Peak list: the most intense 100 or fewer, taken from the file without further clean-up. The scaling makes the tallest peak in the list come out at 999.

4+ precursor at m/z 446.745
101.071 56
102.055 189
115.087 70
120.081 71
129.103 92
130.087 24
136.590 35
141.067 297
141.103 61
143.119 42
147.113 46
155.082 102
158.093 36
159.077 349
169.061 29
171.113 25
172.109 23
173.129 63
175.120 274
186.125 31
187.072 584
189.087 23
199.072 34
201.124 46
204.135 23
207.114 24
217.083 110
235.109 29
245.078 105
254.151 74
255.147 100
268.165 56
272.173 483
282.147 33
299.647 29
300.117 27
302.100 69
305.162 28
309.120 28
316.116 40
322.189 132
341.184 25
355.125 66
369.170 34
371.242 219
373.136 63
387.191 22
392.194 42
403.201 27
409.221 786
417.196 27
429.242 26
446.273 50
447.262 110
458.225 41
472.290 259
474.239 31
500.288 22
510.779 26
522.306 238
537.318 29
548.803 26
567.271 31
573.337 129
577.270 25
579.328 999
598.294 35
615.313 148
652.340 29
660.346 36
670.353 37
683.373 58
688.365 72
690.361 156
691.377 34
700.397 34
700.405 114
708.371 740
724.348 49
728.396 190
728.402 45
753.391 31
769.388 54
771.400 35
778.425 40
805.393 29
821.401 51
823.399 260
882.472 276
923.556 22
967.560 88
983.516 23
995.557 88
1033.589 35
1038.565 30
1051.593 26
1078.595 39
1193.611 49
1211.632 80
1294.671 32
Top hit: KGEK[+57.0215]DIPGLTDTTVPR - tentative, 40% or [+57.0215]-KGEKDIPGLTDTTVPR - speculative, 10% or KGE[+57.0215]KDIPGLTDTTVPR - speculative, 10% or K[+57.0215]GEKDIPGLTDTTVPR - speculative, 5%
Measured neutral mass: 1782.951 Da
Explained peaks under the best match: 175.120 [y1], 272.173 [y2], 136.590 [y2^2], 371.242 [y3], 472.290 [y4], 573.337 [y5], 688.365 [y6], 186.125 [b2], 500.288 [b4], 615.313 [b5], 728.396 [b6], 882.472 [b8], 995.557 [b9], 548.803 [b10^2], 1211.632 [b11], 158.093 [y1-17], 255.147 [y2-17], 670.353 [y6-18], 771.400 [y7-18], 1038.565 [y10-18], 299.647 [b5-17^2], 1078.595 [b10-18], 1193.611 [b11-18], 1294.671 [b12-18], 700.405 [a6], 967.560 [a9], 268.165 [int IPG], 387.191 [int GLTD], 102.055 [Imm-E]

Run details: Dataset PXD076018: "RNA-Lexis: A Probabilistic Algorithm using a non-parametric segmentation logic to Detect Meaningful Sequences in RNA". Source species: Homo sapiens. The protein sample was treated with trypsin for digestion. The instrument in this experiment was Orbitrap Exploris 480. The peak lists were processed by MaxQuant, which moves fragments of known charge to their 1+ m/z.